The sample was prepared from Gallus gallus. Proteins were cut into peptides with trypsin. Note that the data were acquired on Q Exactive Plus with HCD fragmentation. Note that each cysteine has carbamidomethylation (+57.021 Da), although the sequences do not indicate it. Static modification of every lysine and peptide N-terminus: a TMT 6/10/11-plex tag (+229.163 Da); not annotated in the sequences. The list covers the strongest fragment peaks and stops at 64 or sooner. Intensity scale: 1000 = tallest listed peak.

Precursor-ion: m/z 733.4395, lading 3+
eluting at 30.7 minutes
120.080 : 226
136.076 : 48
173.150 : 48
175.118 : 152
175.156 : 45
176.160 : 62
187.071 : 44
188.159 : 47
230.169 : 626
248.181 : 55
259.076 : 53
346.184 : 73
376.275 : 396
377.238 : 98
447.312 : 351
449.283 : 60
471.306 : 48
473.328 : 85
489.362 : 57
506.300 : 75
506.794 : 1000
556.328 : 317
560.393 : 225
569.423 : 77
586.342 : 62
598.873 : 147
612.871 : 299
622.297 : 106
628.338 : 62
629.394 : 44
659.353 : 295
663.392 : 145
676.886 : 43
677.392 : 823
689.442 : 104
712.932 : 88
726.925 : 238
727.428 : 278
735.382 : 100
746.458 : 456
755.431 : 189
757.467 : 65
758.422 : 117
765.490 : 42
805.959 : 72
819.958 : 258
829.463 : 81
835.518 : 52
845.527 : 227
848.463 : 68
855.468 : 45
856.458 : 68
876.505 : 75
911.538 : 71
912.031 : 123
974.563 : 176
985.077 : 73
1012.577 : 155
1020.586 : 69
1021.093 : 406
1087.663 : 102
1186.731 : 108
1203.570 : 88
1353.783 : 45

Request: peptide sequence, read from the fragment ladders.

At charge 3+, a precursor m/z of 733.4395 gives a neutral mass of 2197.297 Da.

We read the y series from the C-terminus, starting from water plus a proton (19.018):
y1 376.275: +357.257 = K(+229.16)
y2 447.312: +71.037 = A
y3 560.393: +113.081 = L/I
y4 689.442: +129.049 = E
y5 746.458: +57.016 = G
y6 845.527: +99.069 = V
y7 974.563: +129.036 = E
y8 1087.663: +113.100 = L/I
y9 1186.731: +99.068 = V
Step from the last y ion to MH+: 1011.57 = an unassigned stretch

b-ion ladder, read starting at the N-terminus, from a single proton (1.007):
b1 377.238: +376.231 = F with the terminal +229.16
b ion 1012.577: +635.339 = an unassigned stretch
b ion 1353.783: +341.206 = an unassigned stretch

What the steps support is F{635.339}VLEVGELAK; they leave the rest open. I and L are not distinguished.

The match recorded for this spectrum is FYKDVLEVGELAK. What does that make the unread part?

635.339 Da is YK(tmt)D, whose residues add up to 635.348.
Whole peptide: calculated 2197.297 Da, measured 2197.297.

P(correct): 99%
Assigned peaks:
506.794  b(4)++
677.392  b(7)++
230.169  cleaved tag
746.458  y(5)
376.275  y(1)
447.312  y(2)
556.328  b(5)++
612.871  b(6)++
727.428  precursor-H2O+++
819.958  b(10)++
726.925  b(8)++
845.527  y(6)
120.080  Imm-F
560.393  y(3)
755.431  b(9)++
974.563  y(7)
1012.577  b(4)
912.031  b(12)++
1186.731  y(9)
689.442  y(4)
1087.663  y(8)
377.238  b(1)
876.505  b(11)++
911.538  y(12)++
449.283  b(3)++
136.076  Imm-Y
1353.783  b(7)
187.071  GE internal